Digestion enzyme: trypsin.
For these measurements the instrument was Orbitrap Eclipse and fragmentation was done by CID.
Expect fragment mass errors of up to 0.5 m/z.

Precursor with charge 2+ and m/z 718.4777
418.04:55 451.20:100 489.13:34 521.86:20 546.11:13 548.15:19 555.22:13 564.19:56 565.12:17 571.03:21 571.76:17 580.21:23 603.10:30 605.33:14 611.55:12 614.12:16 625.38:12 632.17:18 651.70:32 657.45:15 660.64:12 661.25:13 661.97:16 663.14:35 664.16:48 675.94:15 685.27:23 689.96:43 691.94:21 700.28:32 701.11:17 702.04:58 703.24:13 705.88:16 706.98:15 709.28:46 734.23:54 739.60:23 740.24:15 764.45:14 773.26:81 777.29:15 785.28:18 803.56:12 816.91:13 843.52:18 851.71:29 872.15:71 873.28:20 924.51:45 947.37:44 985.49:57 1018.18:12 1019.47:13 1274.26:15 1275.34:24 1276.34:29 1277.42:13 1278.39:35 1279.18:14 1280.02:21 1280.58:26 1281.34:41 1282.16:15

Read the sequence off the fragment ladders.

The neutral mass of the precursor (m/z 718.4777, 2+) is 1434.941 Da.

The y ions, taken from the C-terminus, build up from water plus a proton (19.018):
y1 451.20: +432.18 = K(+304.21)
y2 564.19: +112.99 = L/I
y3 663.14: +98.95 = V
y4 734.23: +71.09 = A
y 947.37: +213.14 = tentatively G + R, or N + V, order unknown
Intact peptide (MH+) less the final y ion: 488.58 = tentatively A + L/I, or P + S, after taking off the terminal +304.21, order unknown

b ions read from the N-terminal end; the starting point is a proton (1.007):
b1 418.04: +417.03 = L/I with the terminal +304.21
b2 489.13: +71.09 = A
b3 546.11: +56.98 = G
b4 603.10: +56.99 = G
b6 773.26: +170.16 = tentatively A + V, or G + L/I, order unknown
b8 985.49: +212.23 = tentatively D + P, or L/I + V, order unknown
How far from the last b ion to MH+ minus water? 432.45 = K(+304.21)

b 603.10 plus y 734.23 differs from the neutral mass plus two protons by 99.63 = V

Record: peptide [TMTpro]-LAGGVAVIK[TMTpro], matched; mass 1434.942 Da, calculated. Note that the steps do not separate L from I.

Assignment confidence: 99%
Fragment assignments:
451.20 → y1
773.26 → b6
985.49 → b8
564.19 → y2
418.04 → b1
734.23 → y4
709.28 → precursor-H2O²⁺
947.37 → y7
663.14 → y3
489.13 → b2
603.10 → b4
565.12 → y2+i
546.11 → b3